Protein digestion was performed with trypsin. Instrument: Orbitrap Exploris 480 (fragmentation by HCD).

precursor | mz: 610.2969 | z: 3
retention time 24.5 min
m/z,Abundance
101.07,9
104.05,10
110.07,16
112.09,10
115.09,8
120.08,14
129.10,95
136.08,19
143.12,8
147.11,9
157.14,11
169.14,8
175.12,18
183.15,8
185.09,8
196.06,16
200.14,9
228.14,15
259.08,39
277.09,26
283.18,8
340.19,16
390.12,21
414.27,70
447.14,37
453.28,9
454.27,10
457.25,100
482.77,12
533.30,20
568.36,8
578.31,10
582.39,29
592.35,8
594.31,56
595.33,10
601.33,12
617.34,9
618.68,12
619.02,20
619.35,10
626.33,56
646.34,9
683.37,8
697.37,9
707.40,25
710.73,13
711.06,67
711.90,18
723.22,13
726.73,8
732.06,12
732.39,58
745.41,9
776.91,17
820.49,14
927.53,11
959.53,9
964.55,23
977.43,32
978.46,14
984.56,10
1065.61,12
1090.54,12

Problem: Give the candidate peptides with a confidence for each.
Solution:
- EM(ox)MGLGETGSILHPANR: confident, 99%

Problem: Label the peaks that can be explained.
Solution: imm M = 104.05, imm H = 110.07, imm R-NH3 = 112.09, y1 = 175.12, int GLG = 228.14, b2-H2O = 259.08, b2 = 277.09, b3-H2O = 390.12, b4-H2O = 447.14, y4 = 457.25, y9++ = 482.77, y10++ = 533.30, y5 = 594.31, y12-H2O++ = 617.34, y12++ = 626.33, y6 = 707.40, y15++ = 776.91, y7 = 820.49, y9 = 964.55, y10 = 1065.61

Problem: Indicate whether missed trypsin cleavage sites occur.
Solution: Count: 0.

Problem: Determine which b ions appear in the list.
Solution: b2.